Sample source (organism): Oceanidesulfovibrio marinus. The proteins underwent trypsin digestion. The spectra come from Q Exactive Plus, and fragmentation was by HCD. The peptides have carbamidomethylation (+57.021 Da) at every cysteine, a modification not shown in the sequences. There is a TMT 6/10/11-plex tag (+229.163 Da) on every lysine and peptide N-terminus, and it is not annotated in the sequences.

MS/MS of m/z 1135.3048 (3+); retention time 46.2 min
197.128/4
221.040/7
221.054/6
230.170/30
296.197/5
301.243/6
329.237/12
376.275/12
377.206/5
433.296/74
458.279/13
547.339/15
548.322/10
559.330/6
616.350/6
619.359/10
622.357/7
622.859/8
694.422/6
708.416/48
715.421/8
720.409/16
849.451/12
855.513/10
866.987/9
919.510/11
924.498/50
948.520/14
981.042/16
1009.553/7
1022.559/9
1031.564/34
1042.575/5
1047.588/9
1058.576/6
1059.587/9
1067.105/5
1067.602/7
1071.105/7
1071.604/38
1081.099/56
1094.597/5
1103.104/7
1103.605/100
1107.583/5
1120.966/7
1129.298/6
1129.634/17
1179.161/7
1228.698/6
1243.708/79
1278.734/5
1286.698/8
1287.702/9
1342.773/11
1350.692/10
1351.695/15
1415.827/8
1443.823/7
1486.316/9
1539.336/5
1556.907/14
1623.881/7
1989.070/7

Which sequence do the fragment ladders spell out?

The precursor ion (m/z 1135.3048, charge 3+) has a neutral mass of 3402.893 Da.

y ions: C-terminus first, starting mass water plus a proton (19.018):
y1 376.275: +357.257 = K(+229.16)
y2 433.296: +57.021 = G
y3 548.322: +115.026 = D
y4 619.359: +71.037 = A
y5 720.409: +101.050 = T
y6 849.451: +129.042 = E
y7 948.520: +99.069 = V
y8 1047.588: +99.068 = V
y10 1243.708: +196.120 = a gap (could be P + V, in either order)
y11 1342.773: +99.065 = V
y12 1443.823: +101.050 = T
y13 1556.907: +113.084 = L/I
y? 1989.070: +432.163 = an unresolved gap
MH+ - last y ion: 1414.83 = an unresolved gap

Take a proton (1.007) as the start and read the b series from the N-terminus:
b1 329.237: +328.230 = V with the terminal +229.16
b2 458.279: +129.042 = E
b3 559.330: +101.051 = T
b4 616.350: +57.020 = G
b5 715.421: +99.071 = V
b? 1058.576: +343.155 = an unresolved gap
b? 1415.827: +357.251 = K(+229.16)

That gives VETGV{343.155}K{432.163}LTV{196.120}VVETADGK; these steps do not settle the rest. Read L as L or I.

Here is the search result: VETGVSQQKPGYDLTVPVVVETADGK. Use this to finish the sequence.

The gap of 343.155 is SQQ, calculated 343.149.
The gap of 432.163 is PGYD, calculated 432.164.
The gap of 196.120 is PV, calculated 196.121.
The peptide's calculated mass is 3402.885 Da.

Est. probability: 99%
Assigned peaks: 1243.708: y10, 433.296: y2, 1081.099: b16 2+, 924.498: b13 2+, 708.416: b9 2+, 1031.564: b15 2+, 230.170: tag ion, 1129.634: b17 2+, 720.409: y5, 981.042: b14 2+, 948.520: y7, 1556.907: y13, 458.279: b2, 329.237: b1, 849.451: y6, 376.275: y1, 1342.773: y11, 548.322: y3, 619.359: y4, 866.987: b12 2+, 1047.588: y8, 1022.559: b15-H2O 2+, 1486.316: b24 2+, 622.859: y10 2+ iso1, 1415.827: b9, 715.421: b5, 1443.823: y12, 1179.161: b18 2+, 622.357: y10 2+, 1989.070: y17, 1228.698: b19 2+, 1129.298: precursor-H2O 3+, 301.243: a1, 1058.576: b8, 559.330: b3, 616.350: b4, 296.197: internal VPV, 197.128: internal VP